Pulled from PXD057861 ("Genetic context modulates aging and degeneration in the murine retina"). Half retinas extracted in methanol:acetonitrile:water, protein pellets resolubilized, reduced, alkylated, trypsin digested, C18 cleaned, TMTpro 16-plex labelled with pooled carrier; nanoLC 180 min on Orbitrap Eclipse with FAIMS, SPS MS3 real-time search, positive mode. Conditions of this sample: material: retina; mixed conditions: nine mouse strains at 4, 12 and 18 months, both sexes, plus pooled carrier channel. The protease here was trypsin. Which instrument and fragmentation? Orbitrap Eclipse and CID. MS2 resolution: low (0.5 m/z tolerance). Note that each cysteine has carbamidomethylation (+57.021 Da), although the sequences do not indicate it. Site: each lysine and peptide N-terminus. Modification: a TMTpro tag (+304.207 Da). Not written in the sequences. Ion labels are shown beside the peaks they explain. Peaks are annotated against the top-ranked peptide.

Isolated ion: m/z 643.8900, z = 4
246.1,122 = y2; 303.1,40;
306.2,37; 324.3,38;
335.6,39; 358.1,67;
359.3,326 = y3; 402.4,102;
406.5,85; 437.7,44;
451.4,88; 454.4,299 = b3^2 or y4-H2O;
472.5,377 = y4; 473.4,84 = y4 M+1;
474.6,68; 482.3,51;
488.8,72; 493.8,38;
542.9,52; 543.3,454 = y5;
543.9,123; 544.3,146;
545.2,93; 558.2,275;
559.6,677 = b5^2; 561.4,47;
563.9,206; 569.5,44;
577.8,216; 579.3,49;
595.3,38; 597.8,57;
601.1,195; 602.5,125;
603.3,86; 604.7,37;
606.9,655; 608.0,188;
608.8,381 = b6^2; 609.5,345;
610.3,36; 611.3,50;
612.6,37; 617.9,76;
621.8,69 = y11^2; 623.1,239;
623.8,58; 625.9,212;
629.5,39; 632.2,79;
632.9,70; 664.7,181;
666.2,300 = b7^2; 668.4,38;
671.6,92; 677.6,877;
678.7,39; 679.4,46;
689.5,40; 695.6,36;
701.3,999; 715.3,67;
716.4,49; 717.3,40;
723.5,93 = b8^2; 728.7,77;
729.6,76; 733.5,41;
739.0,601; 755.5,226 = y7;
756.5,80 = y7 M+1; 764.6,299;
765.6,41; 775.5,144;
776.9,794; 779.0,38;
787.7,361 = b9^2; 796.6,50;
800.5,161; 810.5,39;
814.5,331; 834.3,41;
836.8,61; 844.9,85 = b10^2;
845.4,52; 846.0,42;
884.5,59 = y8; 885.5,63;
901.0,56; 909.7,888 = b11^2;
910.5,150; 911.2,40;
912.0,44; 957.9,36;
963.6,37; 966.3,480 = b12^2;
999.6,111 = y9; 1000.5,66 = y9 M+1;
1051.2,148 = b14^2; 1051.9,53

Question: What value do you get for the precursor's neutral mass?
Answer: Multiplying (m/z − 1.00728) by 4 gives a neutral mass of 2571.531 Da.

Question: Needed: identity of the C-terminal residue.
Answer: R (arginine).

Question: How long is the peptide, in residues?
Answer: The peptide has 18 residues.

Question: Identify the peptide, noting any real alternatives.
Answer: GKLPIVNDQDELVAIIAR
Match confidence: very likely, 95%
Alternative assignments: nothing close

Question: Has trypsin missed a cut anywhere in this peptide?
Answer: Yes, 1; the enzyme did not cut after K2.

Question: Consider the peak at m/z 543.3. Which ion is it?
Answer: The peak at m/z 543.3 comes from y5, that is, the last 5 residues (AIIAR), charge 1+.